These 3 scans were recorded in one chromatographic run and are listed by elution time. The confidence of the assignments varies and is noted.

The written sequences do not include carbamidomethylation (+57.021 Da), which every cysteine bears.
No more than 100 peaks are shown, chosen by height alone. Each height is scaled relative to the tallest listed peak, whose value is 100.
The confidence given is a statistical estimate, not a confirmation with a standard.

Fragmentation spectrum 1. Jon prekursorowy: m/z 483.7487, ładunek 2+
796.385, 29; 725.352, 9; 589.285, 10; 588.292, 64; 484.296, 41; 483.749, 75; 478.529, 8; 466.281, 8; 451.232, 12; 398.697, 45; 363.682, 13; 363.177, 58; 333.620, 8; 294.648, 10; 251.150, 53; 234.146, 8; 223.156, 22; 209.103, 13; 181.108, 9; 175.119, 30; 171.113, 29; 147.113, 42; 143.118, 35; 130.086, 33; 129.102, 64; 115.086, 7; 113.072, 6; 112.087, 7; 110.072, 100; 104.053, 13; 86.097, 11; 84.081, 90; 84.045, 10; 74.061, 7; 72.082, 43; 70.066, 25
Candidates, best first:
#1 AVAHHFER (85%)
Intensity explained: 57%
Bond coverage: 5 of 7
What each peak is: {"110.072": "imm. H", "483.749": "prec²⁺", "588.292": "y4", "363.177": "y5²⁺", "398.697": "y6²⁺", "72.082": "imm. V", "143.118": "a2", "175.119": "y1", "171.113": "b2", "796.385": "y6", "209.103": "internal AH", "363.682": "y5²⁺ iso1", "451.232": "y3", "84.045": "imm. E-H2O", "294.648": "y4²⁺", "725.352": "y5", "181.108": "internal AH-CO", "112.087": "imm. R-NH3"}

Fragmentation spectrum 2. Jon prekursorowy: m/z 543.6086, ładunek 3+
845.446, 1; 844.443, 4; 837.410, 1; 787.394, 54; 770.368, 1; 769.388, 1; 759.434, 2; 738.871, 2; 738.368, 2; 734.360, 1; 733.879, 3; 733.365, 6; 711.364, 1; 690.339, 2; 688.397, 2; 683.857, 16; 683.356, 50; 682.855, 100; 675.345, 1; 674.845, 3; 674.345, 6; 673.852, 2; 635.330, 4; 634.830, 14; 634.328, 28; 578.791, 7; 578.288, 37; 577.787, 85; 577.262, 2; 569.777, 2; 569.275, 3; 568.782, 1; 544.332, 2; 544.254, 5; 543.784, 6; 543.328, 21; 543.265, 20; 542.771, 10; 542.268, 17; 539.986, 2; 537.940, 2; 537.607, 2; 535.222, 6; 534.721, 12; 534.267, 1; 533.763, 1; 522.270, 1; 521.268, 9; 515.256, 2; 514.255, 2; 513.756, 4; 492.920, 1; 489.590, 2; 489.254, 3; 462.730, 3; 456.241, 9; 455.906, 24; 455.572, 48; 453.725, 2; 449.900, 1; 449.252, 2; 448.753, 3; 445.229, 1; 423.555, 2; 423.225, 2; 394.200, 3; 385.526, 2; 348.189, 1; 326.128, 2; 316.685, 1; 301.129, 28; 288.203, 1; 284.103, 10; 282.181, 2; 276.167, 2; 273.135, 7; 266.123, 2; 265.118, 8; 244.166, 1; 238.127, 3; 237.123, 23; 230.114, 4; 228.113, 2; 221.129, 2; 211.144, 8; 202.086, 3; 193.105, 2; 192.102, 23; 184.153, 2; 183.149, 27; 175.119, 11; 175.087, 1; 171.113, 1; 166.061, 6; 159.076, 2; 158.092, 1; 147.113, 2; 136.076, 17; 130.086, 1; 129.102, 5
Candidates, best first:
#1 YTPIAGHRPDSSATR (99%)
Intensity explained: 65%
Bond coverage: 9 of 14
What each peak is: {"682.855": "y13²⁺", "577.787": "y11²⁺", "683.356": "y13²⁺ iso1", "455.572": "y13³⁺", "578.288": "y11²⁺ iso1", "634.328": "y12²⁺", "183.149": "internal PI-CO", "455.906": "y13³⁺ iso1", "237.123": "a2", "136.076": "imm. Y", "683.857": "y13²⁺ iso2", "634.830": "y12²⁺ iso1", "175.119": "y1", "521.268": "y5", "456.241": "y13³⁺ iso2", "265.118": "b2", "211.144": "internal PI", "578.791": "y11²⁺ iso2", "674.345": "y13-NH3²⁺", "513.756": "y9²⁺", "635.330": "y12²⁺ iso2", "674.845": "y13-NH3²⁺ iso1", "569.275": "y11-NH3²⁺", "489.254": "y14³⁺", "238.127": "a2 iso1", "537.607": "prec-H2O³⁺", "276.167": "y2", "489.590": "y14³⁺ iso1", "673.852": "y13-H2O²⁺", "184.153": "internal PI-CO iso1", "282.181": "internal PIA", "423.225": "y12³⁺", "514.255": "y9²⁺ iso1", "569.777": "y11-NH3²⁺ iso1", "537.940": "prec-H2O³⁺ iso1", "266.123": "internal AGH", "159.076": "internal SA", "423.555": "y12³⁺ iso1", "522.270": "y5 iso1", "158.092": "y1-NH3", "568.782": "y11-H2O²⁺", "675.345": "y13-NH3²⁺ iso2", "445.229": "y8²⁺"}

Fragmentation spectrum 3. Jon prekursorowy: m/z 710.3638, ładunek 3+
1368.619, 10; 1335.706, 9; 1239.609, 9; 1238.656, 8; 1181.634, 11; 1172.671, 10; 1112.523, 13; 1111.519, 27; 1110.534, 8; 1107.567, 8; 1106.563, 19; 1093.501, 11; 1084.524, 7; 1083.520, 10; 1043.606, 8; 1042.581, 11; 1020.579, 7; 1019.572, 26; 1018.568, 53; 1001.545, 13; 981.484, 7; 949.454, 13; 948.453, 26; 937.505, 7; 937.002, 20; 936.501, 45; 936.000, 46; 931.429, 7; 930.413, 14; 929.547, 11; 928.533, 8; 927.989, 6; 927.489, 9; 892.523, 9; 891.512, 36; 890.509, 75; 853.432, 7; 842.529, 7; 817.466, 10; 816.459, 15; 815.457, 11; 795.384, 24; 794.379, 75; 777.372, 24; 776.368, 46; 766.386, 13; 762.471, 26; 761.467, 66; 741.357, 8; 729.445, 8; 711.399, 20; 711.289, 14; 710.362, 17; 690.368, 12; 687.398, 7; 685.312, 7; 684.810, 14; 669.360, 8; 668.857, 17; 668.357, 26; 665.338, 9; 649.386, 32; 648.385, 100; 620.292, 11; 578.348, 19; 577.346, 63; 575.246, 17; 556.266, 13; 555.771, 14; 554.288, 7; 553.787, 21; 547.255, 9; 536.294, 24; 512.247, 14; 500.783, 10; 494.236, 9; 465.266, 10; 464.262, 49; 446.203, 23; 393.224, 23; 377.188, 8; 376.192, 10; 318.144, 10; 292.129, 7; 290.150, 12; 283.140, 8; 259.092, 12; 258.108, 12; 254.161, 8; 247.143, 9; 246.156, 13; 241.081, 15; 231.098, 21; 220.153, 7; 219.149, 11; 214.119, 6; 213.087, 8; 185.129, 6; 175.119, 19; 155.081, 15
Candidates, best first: unassigned

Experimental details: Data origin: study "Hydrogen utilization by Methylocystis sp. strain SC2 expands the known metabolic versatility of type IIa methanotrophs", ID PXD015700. The sample derives from Methylocystis hydrogenophila. Sample conditions: strain: SC2; material: cells. Enzyme used for proteolysis: trypsin. The peptides were measured on Q Exactive.